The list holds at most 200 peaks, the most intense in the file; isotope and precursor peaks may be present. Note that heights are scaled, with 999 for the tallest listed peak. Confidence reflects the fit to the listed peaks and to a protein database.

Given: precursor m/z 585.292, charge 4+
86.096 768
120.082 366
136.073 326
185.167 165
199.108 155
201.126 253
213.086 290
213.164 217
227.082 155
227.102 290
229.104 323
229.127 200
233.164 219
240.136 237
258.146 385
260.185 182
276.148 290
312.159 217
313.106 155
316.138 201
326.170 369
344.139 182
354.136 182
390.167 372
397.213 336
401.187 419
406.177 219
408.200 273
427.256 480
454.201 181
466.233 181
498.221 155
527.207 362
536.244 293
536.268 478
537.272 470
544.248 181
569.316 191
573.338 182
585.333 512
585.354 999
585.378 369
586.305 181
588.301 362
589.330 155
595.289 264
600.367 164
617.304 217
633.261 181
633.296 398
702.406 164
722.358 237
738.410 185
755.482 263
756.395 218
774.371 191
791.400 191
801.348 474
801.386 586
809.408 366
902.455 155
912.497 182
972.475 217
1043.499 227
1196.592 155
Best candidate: LVVDLTDIDPDVAYSSVPYEK
Match probability: 90%
Mods: none
Molecular formula: C106H164N22O37
Explained intensity: 28%
Cleavages seen: 8 of 20
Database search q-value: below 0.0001
Source protein: Leukotriene A-4 hydrolase (LTA4H, P09960)
Protein positions: 366-386
Species: Homo sapiens
Observed mass: 2337.139 Da
Fragment annotation: 86.096 [immonium L/I]; 136.073 [immonium Y]; 185.167 [a2+]; 213.164 [b2+]; 258.146 [y2-H2O+]; 326.170 [internal-IDP]; 390.167 [internal-PYE]; 427.256 [b4+]; 536.268 [y4+]; 722.358 [y6+]; 738.410 [b7-H2O+]; 791.400 [y7-H2O+]; 809.408 [y7+]; 972.475 [y8+]; 1043.499 [y9+]; 1196.592 [b11+]

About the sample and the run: The sample is from Homo sapiens. One-shot shotgun proteome profiling of a human induced pluripotent stem cell line without prefractionation, using a long monolithic silica C18 capillary column and a long gradient. Measurements were made in triplicate to build a customised protein database. Experimental condition: strain: 201B7 induced pluripotent stem cell line (passage 32); material: cell lysate tryptic digest. The sample was digested using trypsin. What were the spectra measured on? TripleTOF 5600.